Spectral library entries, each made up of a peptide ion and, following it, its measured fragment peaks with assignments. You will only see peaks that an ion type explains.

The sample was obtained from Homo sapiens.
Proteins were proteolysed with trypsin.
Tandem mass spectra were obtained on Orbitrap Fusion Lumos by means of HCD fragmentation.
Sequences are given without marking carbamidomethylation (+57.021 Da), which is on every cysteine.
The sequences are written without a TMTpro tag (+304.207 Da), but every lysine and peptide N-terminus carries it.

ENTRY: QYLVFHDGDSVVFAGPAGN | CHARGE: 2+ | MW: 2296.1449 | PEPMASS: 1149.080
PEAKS
774.395; 100 <b11-H2O 2+>
733.866; 82 <b10 2+>
724.861; 80 <b10-H2O 2+>
832.934; 72 <b12 2+>
808.489; 69 <b4>
690.350; 58 <b9 2+>
955.558; 57 <b5>
358.172; 50 <y4>
415.194; 48 <y5>
783.400; 45 <b11 2+>
709.421; 42 <b3>
226.118; 27 <int(AGP)>
1379.690; 22 <b9>
1207.643; 22 <b7>
1664.859; 22 <b12>
906.469; 21 <b13 2+>
596.337; 19 <b2>
433.273; 17 <b1>
1565.792; 17 <b11>
1092.616; 15 <b6>
1466.723; 14 <b10>
1547.783; 14 <b11-H2O>
283.140; 13 <int(GPAG)>
941.987; 13 <b14 2+>
633.299; 12 <y7>
486.231; 12 <y6>
1811.928; 12 <b13>
1448.713; 11 <b10-H2O>
341.146; 11 <y4-NH3>
169.097; 11 <int(PA)>
823.929; 10 <b12-H2O 2+>
1537.796; 10 <a11>
398.167; 9 <y5-NH3>
155.082; 8 <int(GP)>
297.156; 8 <int(AGPA)>
1882.963; 7 <b14>
141.102; 7 <int(PA-CO)>
970.497; 7 <b15 2+>
927.563; 6 <a5>
110.071; 6 <imm(H)>
1064.622; 6 <a6>
1783.932; 6 <a13>
681.427; 5 <a3>
261.120; 5 <y3>
1636.863; 5 <a12>
190.082; 5 <y2>
780.495; 4 <a4>
Conf.: 99%

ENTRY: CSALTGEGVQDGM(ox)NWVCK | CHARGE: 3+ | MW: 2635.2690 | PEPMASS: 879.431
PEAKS
611.351; 100 <y2>
710.419; 56 <y3>
451.320; 43 <y1>
736.398; 41 <b4>
1080.531; 34 <b8>
623.315; 26 <b3>
837.446; 26 <b5>
1023.512; 25 <b7>
1179.598; 23 <b9>
305.215; 12 <whole tag>
1010.541; 12 <y5>
896.495; 11 <y4>
1422.684; 10 <b11>
465.247; 9 <b1>
1152.604; 9 <a9 isotope>
159.092; 9 <imm(W)>
1308.654; 8 <b10 isotope>
244.092; 8 <int(GEG)>
1151.607; 8 <a9>
1307.659; 6 <b10>
894.466; 6 <b6>
Conf.: 99%

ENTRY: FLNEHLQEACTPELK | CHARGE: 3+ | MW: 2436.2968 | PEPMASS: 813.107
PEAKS
790.500; 100 <y4>
473.260; 82 <b5 2+>
808.453; 69 <b4>
658.353; 60 <b8 2+>
593.831; 51 <b7 2+>
451.320; 42 <y1>
693.871; 41 <b9 2+>
529.802; 34 <b6 2+>
945.511; 33 <b5>
110.071; 32 <imm(H)>
564.405; 31 <y2>
891.547; 24 <y5>
1051.578; 18 <y6>
1058.595; 18 <b6>
1122.615; 17 <y7>
679.410; 16 <b3>
1251.658; 12 <y8>
693.447; 10 <y3>
452.283; 10 <b1>
917.517; 9 <a5>
395.753; 9 <y4 2+>
565.367; 9 <b2>
773.886; 8 <b10 2+>
1379.716; 8 <y9>
780.458; 8 <a4>
649.841; 7 <b8-NH3 2+>
815.405; 6 <b11-H2O 2+>
305.214; 5 <whole tag>
329.146; 5 <int(QEA)>
227.102; 5 <int(PE)>
1315.697; 5 <b8>
1362.689; 5 <y9-NH3>
1186.654; 4 <b7>
242.150; 4 <int(LQ)>
685.359; 4 <b9-NH3 2+>
199.107; 4 <int(TP)>
1030.602; 4 <a6>
1492.800; 4 <y10>
1386.732; 4 <b9>
258.108; 3 <int(QE)>
824.411; 3 <b11 2+>
464.254; 3 <b5-H2O 2+>
Conf.: 99%

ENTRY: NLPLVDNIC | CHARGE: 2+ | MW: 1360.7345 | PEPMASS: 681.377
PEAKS
532.342; 100 <b2>
742.478; 81 <b4>
179.048; 33 <y1>
1070.615; 28 <b7>
419.258; 25 <b1>
956.572; 23 <b6>
841.546; 17 <b5>
504.347; 14 <a2>
230.077; 12 <int(DN)>
292.132; 11 <y2>
425.240; 11 <int(PLVD)>
714.483; 11 <a4>
329.145; 6 <int(VDN)>
211.144; 6 <int(LP)>
629.395; 6 <b3>
200.139; 5 <int(NI-CO)>
183.149; 5 <int(LP-CO)>
305.214; 4 <whole tag>
539.281; 4 <int(PLVDN)>
813.550; 4 <a5>
343.161; 4 <int(DNI)>
310.212; 3 <int(PLV)>
1053.588; 3 <b7-NH3>
504.176; 3 <y4-NH3>
215.103; 3 <int(VD)>
1183.697; 2 <b8>
1042.620; 2 <a7>
228.134; 2 <int(NI)>
725.450; 2 <b4-NH3>
Conf.: 99%

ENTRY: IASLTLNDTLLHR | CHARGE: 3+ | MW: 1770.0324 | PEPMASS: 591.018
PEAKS
576.368; 100 <b3>
868.464; 78 <y7>
689.452; 59 <b4>
790.500; 51 <b5>
639.393; 50 <y5>
489.336; 46 <b2>
772.489; 45 <b5-H2O>
418.299; 44 <b1>
175.119; 39 <y1>
754.420; 38 <y6>
558.357; 35 <b3-H2O>
981.548; 33 <y8>
425.262; 30 <y3>
312.177; 24 <y2>
187.144; 20 <int(LT-CO)>
538.346; 19 <y4>
671.442; 19 <b4-H2O>
851.438; 15 <y7-NH3>
1083.598; 15 <y9 isotope>
1082.595; 15 <y9>
661.456; 10 <a4>
215.139; 10 <int(LT)>
295.151; 9 <y2-NH3>
110.071; 8 <imm(H)>
964.525; 8 <y8-NH3>
1065.568; 8 <y9-NH3>
548.374; 7 <a3>
230.077; 7 <int(ND)>
736.411; 6 <y6-H2O>
434.735; 6 <y7 2+>
390.304; 6 <a1>
158.092; 5 <y1-NH3>
850.453; 5 <y7-H2O>
762.504; 5 <a5>
Conf.: 99%